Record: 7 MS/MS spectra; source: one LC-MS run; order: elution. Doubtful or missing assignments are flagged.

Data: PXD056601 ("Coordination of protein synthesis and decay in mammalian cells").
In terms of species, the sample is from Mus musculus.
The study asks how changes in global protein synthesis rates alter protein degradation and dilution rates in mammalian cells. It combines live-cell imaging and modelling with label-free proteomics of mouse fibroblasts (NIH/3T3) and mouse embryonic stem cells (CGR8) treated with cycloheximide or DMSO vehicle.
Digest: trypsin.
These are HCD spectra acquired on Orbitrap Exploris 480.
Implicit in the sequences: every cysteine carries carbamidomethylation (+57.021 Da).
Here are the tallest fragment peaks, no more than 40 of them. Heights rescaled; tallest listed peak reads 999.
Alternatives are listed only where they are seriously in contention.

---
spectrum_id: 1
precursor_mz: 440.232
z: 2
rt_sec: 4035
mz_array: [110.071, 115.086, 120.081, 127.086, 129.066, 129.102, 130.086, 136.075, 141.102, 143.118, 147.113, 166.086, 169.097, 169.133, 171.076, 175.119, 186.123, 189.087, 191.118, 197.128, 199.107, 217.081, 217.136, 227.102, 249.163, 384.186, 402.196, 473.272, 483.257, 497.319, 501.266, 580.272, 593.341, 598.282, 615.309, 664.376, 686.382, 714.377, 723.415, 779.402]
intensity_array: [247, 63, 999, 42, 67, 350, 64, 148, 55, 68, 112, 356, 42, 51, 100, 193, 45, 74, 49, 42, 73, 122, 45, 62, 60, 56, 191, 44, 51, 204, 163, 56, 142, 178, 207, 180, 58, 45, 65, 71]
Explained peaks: 166.086 y1 +F, 186.123 b2 +KG, 402.196 b4 +TD, 501.266 b5 +V, 615.309 b6 +N, 714.377 b7 +V, 169.097 b2-NH3, 384.186 b4-H2O, 483.257 b5-H2O, 598.282 b6-NH3, 473.272 a5, 686.382 a7, 189.087 int(TD-CO), 217.081 int(TD), 120.081 immonium F
Peptide candidates:
- KGTDVNVF (99%)

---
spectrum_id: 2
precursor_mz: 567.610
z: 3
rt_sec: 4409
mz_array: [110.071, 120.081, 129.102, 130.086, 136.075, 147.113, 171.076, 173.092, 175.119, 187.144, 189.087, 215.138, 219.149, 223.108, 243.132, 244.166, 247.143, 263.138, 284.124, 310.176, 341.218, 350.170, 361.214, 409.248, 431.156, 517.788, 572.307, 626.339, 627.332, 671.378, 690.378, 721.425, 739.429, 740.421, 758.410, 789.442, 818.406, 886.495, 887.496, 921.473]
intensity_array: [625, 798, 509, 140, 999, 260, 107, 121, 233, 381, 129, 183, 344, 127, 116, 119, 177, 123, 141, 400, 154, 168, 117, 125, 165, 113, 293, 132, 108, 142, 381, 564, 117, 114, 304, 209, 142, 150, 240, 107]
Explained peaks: 175.119 y1 +R, 690.378 y6, 789.442 y7 +V, 572.307 y5-NH3, 110.071 immonium H, 120.081 immonium F
Peptide candidates:
- NFHNN[+0.9840]FHVTAETLR (20%)
- NFHN[+0.9840]NFHVTAETLR (20%)
- N[+0.9840]FHNNFHVTAETLR (15%)

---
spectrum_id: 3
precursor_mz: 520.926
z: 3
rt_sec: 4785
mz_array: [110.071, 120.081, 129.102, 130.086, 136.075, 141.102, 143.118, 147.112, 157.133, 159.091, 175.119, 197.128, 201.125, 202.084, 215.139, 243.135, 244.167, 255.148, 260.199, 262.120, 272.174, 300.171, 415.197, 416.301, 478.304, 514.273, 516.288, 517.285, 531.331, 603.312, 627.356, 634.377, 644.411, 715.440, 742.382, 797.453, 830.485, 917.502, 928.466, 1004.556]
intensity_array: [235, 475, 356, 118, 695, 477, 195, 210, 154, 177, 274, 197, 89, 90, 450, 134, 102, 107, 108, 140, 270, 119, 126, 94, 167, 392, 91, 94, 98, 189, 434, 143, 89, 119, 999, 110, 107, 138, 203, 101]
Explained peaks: 175.119 y1 +R, 272.174 y2 +P, 830.485 y7, 917.502 y8 +S, 1004.556 y9 +S, 603.312 y11(2+) +SN, 255.148 y2-NH3
Peptide candidates:
- PGGSGSNSSETKLSPR (90%)

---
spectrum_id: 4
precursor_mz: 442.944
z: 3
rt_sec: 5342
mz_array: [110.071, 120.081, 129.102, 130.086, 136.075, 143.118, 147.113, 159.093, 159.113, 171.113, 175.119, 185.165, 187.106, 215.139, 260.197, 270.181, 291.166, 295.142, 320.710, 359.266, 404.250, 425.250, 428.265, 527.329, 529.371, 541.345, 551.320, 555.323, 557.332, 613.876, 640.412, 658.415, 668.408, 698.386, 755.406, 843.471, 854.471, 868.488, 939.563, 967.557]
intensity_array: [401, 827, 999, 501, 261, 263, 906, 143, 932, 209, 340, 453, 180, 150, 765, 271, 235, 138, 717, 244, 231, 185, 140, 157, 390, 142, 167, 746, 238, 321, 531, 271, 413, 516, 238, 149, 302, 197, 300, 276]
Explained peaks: 147.113 y1 +K, 260.197 y2 +L, 359.266 y3 +V, 529.371 y5 +GL, 658.415 y6 +E, 557.332 y10(2+), 613.876 y11(2+) +I, 555.323 b5, 668.408 b6 +L, 854.471 b8 +EG, 967.557 b9 +L, 129.102 y1-H2O, 130.086 y1-NH3, 185.165 a2, 527.329 a5, 640.412 a6, 939.563 a9, 143.118 int(GL-CO), 171.113 int(GL), 270.181 int(GLV)
Peptide candidates:
- VIREGLEGLVLK selected as M+1 (99%)

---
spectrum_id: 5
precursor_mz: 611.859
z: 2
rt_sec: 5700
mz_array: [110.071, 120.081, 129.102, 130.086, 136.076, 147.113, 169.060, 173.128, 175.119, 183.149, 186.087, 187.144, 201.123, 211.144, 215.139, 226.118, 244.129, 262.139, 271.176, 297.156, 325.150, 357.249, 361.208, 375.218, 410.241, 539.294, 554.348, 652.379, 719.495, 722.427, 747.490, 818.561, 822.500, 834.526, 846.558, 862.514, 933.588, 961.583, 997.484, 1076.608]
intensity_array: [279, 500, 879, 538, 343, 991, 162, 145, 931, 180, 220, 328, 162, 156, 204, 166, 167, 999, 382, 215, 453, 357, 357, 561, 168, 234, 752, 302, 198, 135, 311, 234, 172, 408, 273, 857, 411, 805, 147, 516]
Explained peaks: 147.113 y1 +K, 262.139 y2 +D, 361.208 y3 +V, 554.348 y10(2+), 539.294 b5, 652.379 b6 +L, 375.218 b7(2+) +P, 862.514 b8 +I, 961.583 b9 +V, 1076.608 b10 +D, 129.102 y1-H2O, 130.086 y1-NH3, 244.129 y2-H2O, 933.588 a9, 183.149 int(PI-CO), 211.144 int(PI)
Peptide candidates:
- DGPIRLPIVDK (99%)

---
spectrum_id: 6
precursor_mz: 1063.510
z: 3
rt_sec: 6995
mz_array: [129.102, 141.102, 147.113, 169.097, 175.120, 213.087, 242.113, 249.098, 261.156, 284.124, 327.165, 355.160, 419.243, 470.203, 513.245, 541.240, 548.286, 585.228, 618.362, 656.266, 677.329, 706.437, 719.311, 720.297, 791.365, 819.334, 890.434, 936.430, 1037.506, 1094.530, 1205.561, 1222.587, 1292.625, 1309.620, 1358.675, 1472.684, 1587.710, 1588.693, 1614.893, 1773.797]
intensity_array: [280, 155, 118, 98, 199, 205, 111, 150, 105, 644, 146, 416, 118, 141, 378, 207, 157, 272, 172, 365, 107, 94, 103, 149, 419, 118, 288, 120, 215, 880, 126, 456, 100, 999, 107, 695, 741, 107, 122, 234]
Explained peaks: no ion series assigned
Peptide candidates: not identified

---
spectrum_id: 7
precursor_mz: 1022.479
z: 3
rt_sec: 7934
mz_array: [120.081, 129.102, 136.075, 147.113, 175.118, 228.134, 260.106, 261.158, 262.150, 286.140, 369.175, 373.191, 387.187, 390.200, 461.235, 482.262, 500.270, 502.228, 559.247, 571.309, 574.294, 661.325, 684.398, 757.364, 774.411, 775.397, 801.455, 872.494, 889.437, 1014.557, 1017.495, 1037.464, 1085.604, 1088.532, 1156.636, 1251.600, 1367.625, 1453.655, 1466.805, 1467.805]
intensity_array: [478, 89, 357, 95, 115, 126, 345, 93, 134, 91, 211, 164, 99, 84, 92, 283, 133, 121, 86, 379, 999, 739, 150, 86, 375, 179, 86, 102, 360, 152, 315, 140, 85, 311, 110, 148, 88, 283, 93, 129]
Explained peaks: 175.118 y1 +R, 262.150 y2 +S, 574.294 y5 +PSQ, 661.325 y6 +S, 774.411 y7 +L, 889.437 y8 +D, 1017.495 y9 +Q, 1088.532 y10 +A, 1251.600 y11 +Y, 1453.655 y13 +SD, 260.106 b2 +MQ, 373.191 b3 +L, 502.228 b4 +E, 1037.464 b9, 228.134 int(VQ), 261.158 int(FI), 120.081 immonium F, 136.075 immonium Y
Peptide candidates:
- MQLETTAFDVQSFISDYAQDLSPSQSR selected as M+1 (98%)